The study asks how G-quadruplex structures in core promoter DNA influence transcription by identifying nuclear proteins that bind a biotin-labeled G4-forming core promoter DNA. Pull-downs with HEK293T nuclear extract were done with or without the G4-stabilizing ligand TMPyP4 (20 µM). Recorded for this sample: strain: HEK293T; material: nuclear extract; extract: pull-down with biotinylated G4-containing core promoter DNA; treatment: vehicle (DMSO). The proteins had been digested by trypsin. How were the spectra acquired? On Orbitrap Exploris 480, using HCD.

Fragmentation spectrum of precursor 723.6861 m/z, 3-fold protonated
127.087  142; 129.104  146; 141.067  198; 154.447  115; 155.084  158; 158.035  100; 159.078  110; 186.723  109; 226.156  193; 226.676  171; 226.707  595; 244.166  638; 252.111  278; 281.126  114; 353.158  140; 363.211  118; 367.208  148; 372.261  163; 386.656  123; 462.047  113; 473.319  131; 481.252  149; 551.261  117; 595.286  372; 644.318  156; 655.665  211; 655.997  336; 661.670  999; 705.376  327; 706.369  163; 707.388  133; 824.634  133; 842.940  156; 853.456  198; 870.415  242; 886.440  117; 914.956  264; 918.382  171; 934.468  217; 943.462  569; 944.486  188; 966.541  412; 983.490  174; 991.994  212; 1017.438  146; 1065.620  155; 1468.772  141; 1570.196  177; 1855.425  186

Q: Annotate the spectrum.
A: y19+++ at 661.670, y2 at 244.166, y18++ at 943.462, y8 at 966.541, y17++ at 914.956, y18-H2O++ at 934.468, y19++ at 991.994, y7 at 853.456, y2-H2O at 226.156, y19-NH3++ at 983.490, y3 at 372.261, y15++ at 842.940, y9 at 1065.620, int NHTK at 481.252, int HTK at 367.208, y1-H2O at 129.104, y13 at 1468.772, int NHT at 353.158, y6-NH3 at 707.388, y16++ at 886.440, a2 at 159.078

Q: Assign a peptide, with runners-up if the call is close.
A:
  ADPGGSSETSSQVLENHTKPK	99%